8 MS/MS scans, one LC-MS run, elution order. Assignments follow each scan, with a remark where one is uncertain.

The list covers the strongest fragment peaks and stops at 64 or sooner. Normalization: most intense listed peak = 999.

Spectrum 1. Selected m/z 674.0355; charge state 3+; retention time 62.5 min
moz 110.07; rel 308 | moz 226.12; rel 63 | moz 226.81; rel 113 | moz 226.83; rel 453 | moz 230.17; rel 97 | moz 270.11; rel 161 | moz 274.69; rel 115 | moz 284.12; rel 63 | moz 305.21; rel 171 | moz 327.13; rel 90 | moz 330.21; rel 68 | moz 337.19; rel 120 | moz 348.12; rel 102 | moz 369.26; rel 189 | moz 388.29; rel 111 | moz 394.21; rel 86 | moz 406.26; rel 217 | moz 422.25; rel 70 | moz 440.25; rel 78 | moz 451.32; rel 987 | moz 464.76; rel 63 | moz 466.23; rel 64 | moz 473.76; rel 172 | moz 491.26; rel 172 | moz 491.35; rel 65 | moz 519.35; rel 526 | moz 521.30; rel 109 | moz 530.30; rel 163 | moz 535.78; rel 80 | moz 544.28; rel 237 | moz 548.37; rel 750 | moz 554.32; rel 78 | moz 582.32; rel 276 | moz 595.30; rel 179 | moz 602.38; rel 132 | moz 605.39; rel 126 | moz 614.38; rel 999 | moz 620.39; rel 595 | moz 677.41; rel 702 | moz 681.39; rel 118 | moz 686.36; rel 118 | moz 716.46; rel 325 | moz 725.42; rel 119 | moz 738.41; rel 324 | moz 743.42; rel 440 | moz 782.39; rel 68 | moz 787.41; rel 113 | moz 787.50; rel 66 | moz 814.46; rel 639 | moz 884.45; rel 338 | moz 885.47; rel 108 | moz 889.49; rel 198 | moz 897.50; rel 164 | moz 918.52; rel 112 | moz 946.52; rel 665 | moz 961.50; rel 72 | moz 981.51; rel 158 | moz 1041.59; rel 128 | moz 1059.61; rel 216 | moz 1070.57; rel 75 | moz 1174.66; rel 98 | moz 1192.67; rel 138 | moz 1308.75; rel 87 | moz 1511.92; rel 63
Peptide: (tmtpro)-TITGPN(deam)GLM(ox)AEYK(tmtpro) (confidence 0.98)
Share of listed intensity explained: 53%
Protein: Similar to cell wall-associated protein wapA (Bd0109, Q6MRH5)
Measured neutral mass: 2019.085 Da
Explained peaks:
451.32: y1
614.38: y2
743.42: y3
814.46: y4
961.50: y5
406.26: b1
519.35: b2
620.39: b3
677.41: b4
889.49: b6
946.52: b7
1059.61: b8
725.42: y3-H2O
897.50: y5-CH4SO
602.38: b3-H2O
1041.59: b8-H2O
491.35: a2
918.52: a7
270.11: internal GPN(deam)
327.13: internal GPN(deam)G
348.12: internal M(ox)AE
305.21: whole tag

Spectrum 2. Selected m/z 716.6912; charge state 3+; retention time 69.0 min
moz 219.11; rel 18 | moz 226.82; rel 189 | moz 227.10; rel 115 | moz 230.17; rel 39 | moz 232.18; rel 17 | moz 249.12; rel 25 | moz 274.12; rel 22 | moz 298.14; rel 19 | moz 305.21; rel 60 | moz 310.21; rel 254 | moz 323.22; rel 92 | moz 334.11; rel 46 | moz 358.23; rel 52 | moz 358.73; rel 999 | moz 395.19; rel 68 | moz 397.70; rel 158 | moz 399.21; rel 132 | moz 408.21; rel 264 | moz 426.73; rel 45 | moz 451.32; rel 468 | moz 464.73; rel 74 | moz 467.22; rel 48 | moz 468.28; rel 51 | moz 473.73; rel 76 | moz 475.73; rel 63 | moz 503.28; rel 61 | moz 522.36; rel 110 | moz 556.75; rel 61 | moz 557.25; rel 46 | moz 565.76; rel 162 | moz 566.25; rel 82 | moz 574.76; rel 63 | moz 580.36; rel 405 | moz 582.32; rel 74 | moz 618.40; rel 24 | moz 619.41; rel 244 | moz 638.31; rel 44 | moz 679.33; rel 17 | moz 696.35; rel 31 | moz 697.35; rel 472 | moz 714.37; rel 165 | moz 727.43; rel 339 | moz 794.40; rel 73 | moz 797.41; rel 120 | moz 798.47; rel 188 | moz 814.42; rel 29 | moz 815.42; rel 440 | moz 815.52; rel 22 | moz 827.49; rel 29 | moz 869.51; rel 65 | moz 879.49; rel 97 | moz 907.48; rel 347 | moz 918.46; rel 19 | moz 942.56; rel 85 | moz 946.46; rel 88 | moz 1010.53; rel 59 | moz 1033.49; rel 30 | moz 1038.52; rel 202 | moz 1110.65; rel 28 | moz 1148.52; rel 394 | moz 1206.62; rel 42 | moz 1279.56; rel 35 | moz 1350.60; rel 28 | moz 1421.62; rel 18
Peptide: (tmtpro)-Q(-nh3)SPNTMSDMAAFEK(tmtpro) (confidence 0.65); or (tmtpro)-QSPN(-nh3)TMSDMAAFEK(tmtpro) (confidence 0.05)
Measured neutral mass: 2147.052 Da
Explained peaks (top candidate):
451.32: y1
580.36: y2
727.43: y3
798.47: y4
869.51: y5
503.28: b2
714.37: b4
815.42: b5
946.46: b6
1033.49: b7
1148.52: b8
1279.56: b9
1350.60: b10
1421.62: b11
582.32: b3-H2O
697.35: b4-NH3
797.41: b5-H2O
918.46: a6
219.11: internal AF
274.12: internal MAA
334.11: internal MSD
305.21: whole tag

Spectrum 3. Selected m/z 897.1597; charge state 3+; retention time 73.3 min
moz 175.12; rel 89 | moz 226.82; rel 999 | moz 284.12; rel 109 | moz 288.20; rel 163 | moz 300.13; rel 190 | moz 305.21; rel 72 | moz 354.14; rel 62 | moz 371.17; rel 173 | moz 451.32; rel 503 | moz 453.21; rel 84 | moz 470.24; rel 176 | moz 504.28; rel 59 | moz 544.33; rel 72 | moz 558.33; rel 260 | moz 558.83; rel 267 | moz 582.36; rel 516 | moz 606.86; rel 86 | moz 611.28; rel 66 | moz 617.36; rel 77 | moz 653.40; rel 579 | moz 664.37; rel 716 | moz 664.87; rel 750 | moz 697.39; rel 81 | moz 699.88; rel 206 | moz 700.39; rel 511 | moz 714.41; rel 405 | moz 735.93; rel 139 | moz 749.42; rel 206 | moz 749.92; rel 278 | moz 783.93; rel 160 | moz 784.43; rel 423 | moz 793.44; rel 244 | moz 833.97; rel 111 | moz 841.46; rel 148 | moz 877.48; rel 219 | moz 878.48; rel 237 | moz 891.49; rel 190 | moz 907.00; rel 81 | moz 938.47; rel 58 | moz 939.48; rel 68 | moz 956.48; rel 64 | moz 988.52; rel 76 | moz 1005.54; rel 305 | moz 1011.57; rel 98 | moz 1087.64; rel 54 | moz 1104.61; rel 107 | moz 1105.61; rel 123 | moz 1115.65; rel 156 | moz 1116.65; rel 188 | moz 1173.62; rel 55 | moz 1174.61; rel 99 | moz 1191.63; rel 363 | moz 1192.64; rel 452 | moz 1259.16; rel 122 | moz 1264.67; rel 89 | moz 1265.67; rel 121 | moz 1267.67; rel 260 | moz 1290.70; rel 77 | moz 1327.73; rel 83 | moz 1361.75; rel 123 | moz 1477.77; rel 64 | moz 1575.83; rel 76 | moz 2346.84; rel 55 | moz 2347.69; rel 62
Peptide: (tmtpro)-RLIEQGNPDAVSVQYPLSELR isolated at M+1 (confidence 0.99)
Share of listed intensity explained: 59%
Measured neutral mass: 2688.457 Da (M+1 peak)
Explained peaks:
175.12: y1
288.20: y2
504.28: y4
617.36: y5
714.41: y6
877.48: y7
1005.54: y8
1104.61: y9
1191.63: y10
1290.70: y11
1361.75: y12
1115.65: b7
558.33: b7++
606.86: b8++
1327.73: b9
664.37: b9++
699.88: b10++
749.42: b11++
697.39: y6-NH3
988.52: y8-NH3
1173.62: y10-H2O
1174.61: y10-NH3
783.93: b12-H2O++
284.12: internal PDA
300.13: internal QGN
305.21: whole tag
558.83: b7++ M+1
664.87: b9++ M+1
700.39: b10++ M+1
749.92: b11++ M+1
784.43: b12-H2O++ M+1
878.48: y7 M+1
1105.61: y9 M+1
1116.65: b7 M+1
1192.64: y10 M+1

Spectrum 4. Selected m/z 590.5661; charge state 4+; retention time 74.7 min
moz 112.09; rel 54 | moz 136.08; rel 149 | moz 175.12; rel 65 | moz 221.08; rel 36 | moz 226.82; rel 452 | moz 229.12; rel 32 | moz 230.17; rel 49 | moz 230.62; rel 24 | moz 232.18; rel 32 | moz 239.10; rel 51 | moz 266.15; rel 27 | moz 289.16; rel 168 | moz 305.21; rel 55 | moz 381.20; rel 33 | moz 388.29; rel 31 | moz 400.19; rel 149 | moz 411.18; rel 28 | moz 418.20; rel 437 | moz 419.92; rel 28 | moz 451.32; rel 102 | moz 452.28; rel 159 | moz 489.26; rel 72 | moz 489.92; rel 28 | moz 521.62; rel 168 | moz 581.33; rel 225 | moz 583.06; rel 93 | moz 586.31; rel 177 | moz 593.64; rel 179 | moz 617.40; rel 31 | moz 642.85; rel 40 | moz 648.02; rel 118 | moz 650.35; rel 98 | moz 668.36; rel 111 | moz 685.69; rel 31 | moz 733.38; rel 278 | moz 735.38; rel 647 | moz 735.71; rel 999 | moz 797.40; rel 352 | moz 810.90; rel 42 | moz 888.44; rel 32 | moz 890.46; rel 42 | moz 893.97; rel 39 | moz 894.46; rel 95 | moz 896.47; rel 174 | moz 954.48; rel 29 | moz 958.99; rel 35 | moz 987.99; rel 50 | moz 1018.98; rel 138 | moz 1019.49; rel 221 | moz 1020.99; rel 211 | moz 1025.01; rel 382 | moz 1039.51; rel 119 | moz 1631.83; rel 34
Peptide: (tmtpro)-FESEVYILSK(tmtpro)DEGGR, carrying a sodium ion in place of a proton (+21.982 Da) at an undetermined site (confidence 0.90)
Measured neutral mass: 2358.235 Da
Explained peaks:
175.12: y1
289.16: y3
418.20: y4
521.62: y11+++
593.64: y13+++
954.48: y14++
452.28: b1
581.33: b2
668.36: b3
797.40: b4
896.47: b5
400.19: y4-H2O
650.35: b3-H2O
586.31: prec-NH3++++
112.09: Imm-R-NH3
136.08: Imm-Y
305.21: whole tag

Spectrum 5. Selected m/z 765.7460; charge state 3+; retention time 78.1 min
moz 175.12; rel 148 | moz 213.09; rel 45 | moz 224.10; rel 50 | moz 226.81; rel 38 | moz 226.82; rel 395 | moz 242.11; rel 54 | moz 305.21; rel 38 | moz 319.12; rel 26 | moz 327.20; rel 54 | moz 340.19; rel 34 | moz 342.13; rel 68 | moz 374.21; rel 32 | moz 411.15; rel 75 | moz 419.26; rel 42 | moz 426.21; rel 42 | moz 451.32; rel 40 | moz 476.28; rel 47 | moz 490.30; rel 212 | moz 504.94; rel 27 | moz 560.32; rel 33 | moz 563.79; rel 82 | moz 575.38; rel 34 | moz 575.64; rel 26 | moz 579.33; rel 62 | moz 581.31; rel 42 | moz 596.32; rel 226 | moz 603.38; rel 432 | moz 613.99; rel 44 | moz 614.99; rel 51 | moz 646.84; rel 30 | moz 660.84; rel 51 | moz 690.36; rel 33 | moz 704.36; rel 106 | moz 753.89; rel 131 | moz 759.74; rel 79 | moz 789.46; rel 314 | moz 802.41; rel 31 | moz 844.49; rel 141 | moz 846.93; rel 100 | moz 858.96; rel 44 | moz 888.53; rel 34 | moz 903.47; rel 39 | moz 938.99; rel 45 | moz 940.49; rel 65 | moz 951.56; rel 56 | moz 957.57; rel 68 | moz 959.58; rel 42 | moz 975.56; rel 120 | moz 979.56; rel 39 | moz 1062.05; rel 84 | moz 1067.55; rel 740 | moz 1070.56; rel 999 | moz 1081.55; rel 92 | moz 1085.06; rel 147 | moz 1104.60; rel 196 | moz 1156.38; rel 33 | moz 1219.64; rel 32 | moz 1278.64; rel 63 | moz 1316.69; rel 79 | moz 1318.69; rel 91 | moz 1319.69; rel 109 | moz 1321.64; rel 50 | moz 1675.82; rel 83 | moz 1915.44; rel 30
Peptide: no reliable match
Measured neutral mass: 2294.216 Da

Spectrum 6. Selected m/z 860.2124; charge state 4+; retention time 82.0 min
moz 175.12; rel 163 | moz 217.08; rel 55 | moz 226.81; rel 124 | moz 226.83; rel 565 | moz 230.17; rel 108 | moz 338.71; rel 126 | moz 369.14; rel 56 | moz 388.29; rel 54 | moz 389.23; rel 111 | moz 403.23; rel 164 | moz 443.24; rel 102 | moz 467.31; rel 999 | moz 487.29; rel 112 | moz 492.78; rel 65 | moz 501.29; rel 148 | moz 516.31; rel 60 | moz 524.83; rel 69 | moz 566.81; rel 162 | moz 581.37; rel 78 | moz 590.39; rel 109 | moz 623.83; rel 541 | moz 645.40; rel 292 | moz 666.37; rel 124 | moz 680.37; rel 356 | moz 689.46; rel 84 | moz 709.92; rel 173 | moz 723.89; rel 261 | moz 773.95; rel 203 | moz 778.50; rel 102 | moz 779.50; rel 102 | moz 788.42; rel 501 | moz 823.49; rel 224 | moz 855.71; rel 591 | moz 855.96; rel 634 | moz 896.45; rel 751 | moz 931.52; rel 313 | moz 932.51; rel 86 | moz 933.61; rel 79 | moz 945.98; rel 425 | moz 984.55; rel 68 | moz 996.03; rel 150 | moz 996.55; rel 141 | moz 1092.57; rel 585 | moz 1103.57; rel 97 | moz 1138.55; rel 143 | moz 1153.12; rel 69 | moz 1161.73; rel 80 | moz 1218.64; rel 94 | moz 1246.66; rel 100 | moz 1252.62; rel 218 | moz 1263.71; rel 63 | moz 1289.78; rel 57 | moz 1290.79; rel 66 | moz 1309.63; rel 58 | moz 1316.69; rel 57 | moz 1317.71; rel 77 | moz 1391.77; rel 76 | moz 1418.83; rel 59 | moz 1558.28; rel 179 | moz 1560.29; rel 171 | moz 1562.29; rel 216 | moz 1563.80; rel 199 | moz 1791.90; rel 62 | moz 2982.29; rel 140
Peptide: (tmtpro)-TNREPVMNLSESEVQEQLDNLVK(tmtpro)R isolated at M+1 (confidence 0.99)
Share of listed intensity explained: 72%
Measured neutral mass: 3436.820 Da (M+1 peak)
Explained peaks:
175.12: y1
933.61: y5
467.31: y5++
524.83: y6++
1161.73: y7
581.37: y7++
1289.78: y8
645.40: y8++
1418.83: y9
709.92: y9++
773.95: y10++
823.49: y11++
931.52: y13++
996.03: y14++
1153.12: y17++
1218.64: y18++
1316.69: y20++
338.71: b3++
403.23: b4++
501.29: b6++
566.81: b7++
1246.66: b8
623.83: b8++
680.37: b9++
723.89: b10++
788.42: b11++
1791.90: b13
896.45: b13++
945.98: b14++
1138.55: b17++
1252.62: b19++
1309.63: b20++
590.39: y2-NH3
689.46: y3-NH3
516.31: y6-NH3++
443.24: b5-NH3++
984.55: b6-NH3
492.78: b6-NH3++
855.71: prec-NH3++++
217.08: internal SE
855.96: prec-NH3++++ M+1
1290.79: y8 M+1

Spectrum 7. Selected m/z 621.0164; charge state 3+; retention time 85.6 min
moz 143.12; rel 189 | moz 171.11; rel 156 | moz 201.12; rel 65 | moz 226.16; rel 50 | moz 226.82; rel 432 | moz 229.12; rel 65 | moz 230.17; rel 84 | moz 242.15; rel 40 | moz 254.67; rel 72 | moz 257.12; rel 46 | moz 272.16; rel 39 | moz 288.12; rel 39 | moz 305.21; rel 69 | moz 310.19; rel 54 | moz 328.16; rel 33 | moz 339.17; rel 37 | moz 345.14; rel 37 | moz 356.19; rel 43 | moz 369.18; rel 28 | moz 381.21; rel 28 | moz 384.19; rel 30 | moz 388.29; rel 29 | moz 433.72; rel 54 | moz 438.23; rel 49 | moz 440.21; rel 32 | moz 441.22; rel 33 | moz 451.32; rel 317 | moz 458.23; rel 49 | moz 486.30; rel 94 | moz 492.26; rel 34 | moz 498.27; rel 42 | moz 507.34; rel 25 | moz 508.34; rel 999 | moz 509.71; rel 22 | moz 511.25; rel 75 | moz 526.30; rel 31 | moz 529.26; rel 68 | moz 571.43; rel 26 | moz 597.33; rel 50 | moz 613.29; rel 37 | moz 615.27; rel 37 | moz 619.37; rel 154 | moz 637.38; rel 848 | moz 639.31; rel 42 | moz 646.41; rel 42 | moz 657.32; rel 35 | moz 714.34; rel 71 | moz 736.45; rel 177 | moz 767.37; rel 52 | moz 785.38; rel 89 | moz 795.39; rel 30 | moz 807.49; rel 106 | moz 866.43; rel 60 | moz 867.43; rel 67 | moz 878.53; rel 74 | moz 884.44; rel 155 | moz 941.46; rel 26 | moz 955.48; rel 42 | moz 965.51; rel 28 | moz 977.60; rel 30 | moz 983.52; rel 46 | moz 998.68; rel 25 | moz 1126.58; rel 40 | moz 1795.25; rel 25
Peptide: GLTDAAQQVVAAVEGK(tmtpro) (confidence 0.99)
Share of listed intensity explained: 74%
Measured neutral mass: 1860.027 Da
Explained peaks:
451.32: y1
226.16: y1++
508.34: y2
254.67: y2++
637.38: y3
736.45: y4
807.49: y5
878.53: y6
977.60: y7
171.11: b2
272.16: b3
458.23: b5
529.26: b6
657.32: b7
785.38: b8
884.44: b9
983.52: b10
619.37: y3-H2O
310.19: y3-H2O++
369.18: b4-H2O
440.21: b5-H2O
511.25: b6-H2O
639.31: b7-H2O
767.37: b8-H2O
866.43: b9-H2O
965.51: b10-H2O
143.12: a2
201.12: internal VE-CO
229.12: internal VE
242.15: internal VAA
257.12: internal QQ
288.12: internal TDA
328.16: internal AQQ
356.19: internal QQV
305.21: whole tag

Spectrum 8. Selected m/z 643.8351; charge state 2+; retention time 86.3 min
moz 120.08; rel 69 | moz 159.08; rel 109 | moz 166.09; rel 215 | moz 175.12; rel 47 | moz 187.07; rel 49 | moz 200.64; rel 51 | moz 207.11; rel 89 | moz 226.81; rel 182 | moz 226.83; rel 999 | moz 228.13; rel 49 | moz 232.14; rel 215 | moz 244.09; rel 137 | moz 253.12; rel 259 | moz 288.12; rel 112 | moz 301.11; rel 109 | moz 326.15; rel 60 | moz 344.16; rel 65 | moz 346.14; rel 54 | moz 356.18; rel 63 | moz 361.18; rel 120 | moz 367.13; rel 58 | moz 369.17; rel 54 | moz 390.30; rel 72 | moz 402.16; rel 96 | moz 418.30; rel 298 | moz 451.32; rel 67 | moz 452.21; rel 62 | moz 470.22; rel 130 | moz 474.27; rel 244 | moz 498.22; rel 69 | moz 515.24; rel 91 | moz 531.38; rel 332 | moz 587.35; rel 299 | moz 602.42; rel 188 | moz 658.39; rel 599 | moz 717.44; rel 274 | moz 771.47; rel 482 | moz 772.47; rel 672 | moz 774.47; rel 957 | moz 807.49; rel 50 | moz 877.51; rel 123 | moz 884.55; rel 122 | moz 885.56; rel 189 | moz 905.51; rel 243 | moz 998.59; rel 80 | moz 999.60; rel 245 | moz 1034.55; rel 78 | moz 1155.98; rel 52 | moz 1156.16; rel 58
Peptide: (tmtpro)-LLADGMESF (confidence 0.99)
Share of listed intensity explained: 35%
Measured neutral mass: 1285.656 Da
Peptide ends: one end was not made by the enzyme
Explained peaks:
166.09: y1
253.12: y2
418.30: b1
531.38: b2
602.42: b3
717.44: b4
774.47: b5
905.51: b6
1034.55: b7
390.30: a1
877.51: a6
244.09: internal ADG
120.08: Imm-F

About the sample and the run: Enzymatic digestion was performed using trypsin. Tandem mass spectra were obtained on Orbitrap Fusion Lumos.